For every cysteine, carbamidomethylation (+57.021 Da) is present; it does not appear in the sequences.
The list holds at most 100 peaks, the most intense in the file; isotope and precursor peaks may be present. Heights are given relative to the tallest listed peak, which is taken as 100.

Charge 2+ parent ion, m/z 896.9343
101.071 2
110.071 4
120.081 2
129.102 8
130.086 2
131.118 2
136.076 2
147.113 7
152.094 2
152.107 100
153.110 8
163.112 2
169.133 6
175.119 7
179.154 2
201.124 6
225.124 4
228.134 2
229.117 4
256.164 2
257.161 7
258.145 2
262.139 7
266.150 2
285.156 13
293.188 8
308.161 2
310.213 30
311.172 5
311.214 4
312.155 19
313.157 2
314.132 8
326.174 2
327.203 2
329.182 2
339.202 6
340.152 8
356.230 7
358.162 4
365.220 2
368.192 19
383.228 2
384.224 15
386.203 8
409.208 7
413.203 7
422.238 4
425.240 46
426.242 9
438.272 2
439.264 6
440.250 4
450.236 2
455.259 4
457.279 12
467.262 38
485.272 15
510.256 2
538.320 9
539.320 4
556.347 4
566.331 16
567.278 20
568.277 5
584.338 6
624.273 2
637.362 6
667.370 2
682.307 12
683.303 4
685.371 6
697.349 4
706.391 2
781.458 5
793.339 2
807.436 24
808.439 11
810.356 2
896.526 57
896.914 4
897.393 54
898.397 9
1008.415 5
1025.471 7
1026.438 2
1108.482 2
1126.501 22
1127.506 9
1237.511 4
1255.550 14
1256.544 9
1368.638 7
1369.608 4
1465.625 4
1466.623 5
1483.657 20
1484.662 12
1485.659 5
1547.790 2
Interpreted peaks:
* 147.113 = y_1
* 262.139 = y_2
* 409.208 = y_3
* 510.256 = y_4
* 567.278 = y_5
* 682.307 = y_6
* 810.356 = y_7
* 1126.501 = y_10
* 1255.550 = y_11
* 1368.638 = y_12
* 1483.657 = y_13
* 310.213 = b_2
* 425.240 = b_3
* 538.320 = b_4
* 667.370 = b_5
* 129.102 = y_1-18
* 130.086 = y_1-17
* 793.339 = y_7-17
* 1008.415 = y_9-17
* 1108.482 = y_10-18
* 1465.625 = y_13-18
* 1466.623 = y_13-17
* 293.188 = b_2-17
* 340.152 = int. DLE-18
* 358.162 = int. DLE
* 101.071 = imm(Q)
* 120.081 = imm(F)
* 311.214 = b_2 iso1
* 426.242 = b_3 iso1
* 539.320 = b_4 iso1
* 568.277 = y_5 iso1
* 1127.506 = y_10 iso1
* 1256.544 = y_11 iso1
* 1484.662 = y_13 iso1
* 1485.659 = y_13 iso2
Leading candidate: LK(+68.03)DLETQSQDGTFDK, confident
Theoretical neutral mass: 1791.8527 Da
Mass error: +0.8 ppm
Matched intensity: 34%
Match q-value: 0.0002
Protein's organism: Escherichia coli
Order not shown by the fragments: L1-K2, T6-S8

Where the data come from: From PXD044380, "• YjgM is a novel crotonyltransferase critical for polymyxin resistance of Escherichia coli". Taxonomy: Escherichia coli. The study asks whether lysine crotonylation occurs in Escherichia coli and how the crotonyltransferase YjgM affects polymyxin resistance through crotonylation of PmrA. Crotonylated peptides were enriched from whole-cell protein digests and analysed by LC-MS/MS. Only one wild-type run is deposited here. Experimental condition: material: whole-cell protein; genotype: wild type; extract: crotonyl-lysine peptide enrichment. The peptides come from proteins digested with trypsin. Instrument = Q Exactive; fragmentation = HCD.